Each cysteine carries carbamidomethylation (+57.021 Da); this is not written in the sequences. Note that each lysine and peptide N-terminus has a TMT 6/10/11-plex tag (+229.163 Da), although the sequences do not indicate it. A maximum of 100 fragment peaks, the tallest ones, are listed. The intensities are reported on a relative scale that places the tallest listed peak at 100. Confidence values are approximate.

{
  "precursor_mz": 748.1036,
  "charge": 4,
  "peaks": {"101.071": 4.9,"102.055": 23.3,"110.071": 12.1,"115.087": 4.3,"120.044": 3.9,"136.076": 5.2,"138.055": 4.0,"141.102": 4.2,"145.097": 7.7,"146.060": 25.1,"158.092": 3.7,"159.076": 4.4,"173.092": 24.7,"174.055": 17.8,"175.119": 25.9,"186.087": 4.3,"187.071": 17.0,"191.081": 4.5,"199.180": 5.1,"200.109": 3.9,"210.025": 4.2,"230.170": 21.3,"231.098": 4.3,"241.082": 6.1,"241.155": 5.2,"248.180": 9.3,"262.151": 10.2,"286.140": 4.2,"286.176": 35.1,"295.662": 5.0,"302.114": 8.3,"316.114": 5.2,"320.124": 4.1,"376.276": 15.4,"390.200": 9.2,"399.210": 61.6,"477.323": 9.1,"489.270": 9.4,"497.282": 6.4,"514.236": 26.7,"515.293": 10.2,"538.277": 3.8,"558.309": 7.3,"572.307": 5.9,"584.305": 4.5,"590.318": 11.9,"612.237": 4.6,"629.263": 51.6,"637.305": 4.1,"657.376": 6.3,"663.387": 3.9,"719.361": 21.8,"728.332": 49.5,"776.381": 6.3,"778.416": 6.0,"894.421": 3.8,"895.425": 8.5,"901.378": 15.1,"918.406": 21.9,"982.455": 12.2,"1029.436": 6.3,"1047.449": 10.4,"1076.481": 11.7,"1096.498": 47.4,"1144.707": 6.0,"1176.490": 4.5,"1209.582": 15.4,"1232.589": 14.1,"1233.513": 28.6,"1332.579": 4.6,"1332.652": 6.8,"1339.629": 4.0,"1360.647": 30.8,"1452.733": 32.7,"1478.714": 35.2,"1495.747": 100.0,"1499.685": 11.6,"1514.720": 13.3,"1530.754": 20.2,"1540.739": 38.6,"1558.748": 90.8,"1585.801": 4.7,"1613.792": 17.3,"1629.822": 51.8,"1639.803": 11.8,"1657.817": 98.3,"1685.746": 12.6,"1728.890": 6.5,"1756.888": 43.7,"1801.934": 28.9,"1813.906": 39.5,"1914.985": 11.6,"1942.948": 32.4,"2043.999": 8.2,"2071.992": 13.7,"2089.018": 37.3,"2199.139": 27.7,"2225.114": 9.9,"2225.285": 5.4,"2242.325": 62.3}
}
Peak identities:
- y_1+, 175.119
- y_2+, 262.151
- y_3+, 399.210
- y_3++, 200.109
- y_4+, 514.236
- y_5+, 629.263
- y_6+, 728.332
- y_7+, 918.406
- y_8+, 1047.449
- y_9+, 1176.490
- y_10+, 1233.513
- y_11+, 1332.579
- b_1+, 390.200
- b_2+, 489.270
- b_3+, 590.318
- b_4+, 719.361
- b_5+, 776.381
- b_8+, 1076.481
- b_9+, 1232.589
- b_10+, 1360.647
- b_12+, 1558.748
- b_13+, 1657.817
- b_14+, 1756.888
- b_15+, 1813.906
- b_16+, 1942.948
- b_17+, 2071.992
- y_1-NH3+, 158.092
- y_5-NH3+, 612.237
- y_7-NH3+, 901.378
- y_8-H2O+, 1029.436
- b_3-H2O+, 572.307
- b_12-H2O+, 1540.739
- b_13-H2O+, 1639.803
- a_10+, 1332.652
- a_12+, 1530.754
- a_13+, 1629.822
- a_14+, 1728.890
- a_17+, 2043.999
- int(EG-CO), 159.076
- int(GQ), 186.087
- int(EG), 187.071
- int(TE), 231.098
- int(VGE), 286.140
- int(EW[Trp->Kynurenin]-H2O), 302.114
- int(GEE), 316.114
- int(EW[Trp->Kynurenin]), 320.124
- Imm-Q, 101.071
- Imm-E, 102.055
- Imm-H, 110.071
- whole tag, 230.170
Possible identities: {"CVTEGQGDRQPTVVGEEW[Trp->Kynurenin]VDDHSR": "90%"}
Mods: oxidation to kynurenine on W18 | Formula: C120[13C]4H194N37[15N]O46S | Precursor error: +0.6 ppm | From protein: Cornulin (CRNN, Q9UBG3) | Location: 425-448 | Taxon: Homo sapiens | Observed mass: 2988.385 Da | Stretches of unproven order: Q6-D8, P11-T12

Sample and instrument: The specimen is from Homo sapiens. Sample details: material: esophageal biopsy; multiplexed: Barrett's esophagus, paired adjacent normal and non-Barrett's control biopsies. The protease used was trypsin. Instrument used: Q Exactive HF-X. Fragment peaks have been charge-reduced to 1+ wherever their charge could be determined.